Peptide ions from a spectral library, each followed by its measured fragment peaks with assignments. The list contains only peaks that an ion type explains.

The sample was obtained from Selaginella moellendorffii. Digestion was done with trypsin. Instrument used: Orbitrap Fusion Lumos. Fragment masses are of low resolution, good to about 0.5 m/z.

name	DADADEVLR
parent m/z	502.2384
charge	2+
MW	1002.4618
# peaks
187.10  76 <b2+>
302.16  141 <b3+>
373.28  149 <b4+>
387.47  81 <y3+>
488.27  80 <b5+>
493.56  1000 <precursor-H2O++>
516.48  120 <y4+>
631.52  330 <y5+>
632.54  120 <y5+ M+1>
702.51  217 <y6+>
703.46  57 <y6+ M+1>
716.37  69 <b7+>
817.55  481 <y7+>
818.67  188 <y7+ M+1>
829.56  86 <b8+>
Match confidence: 99%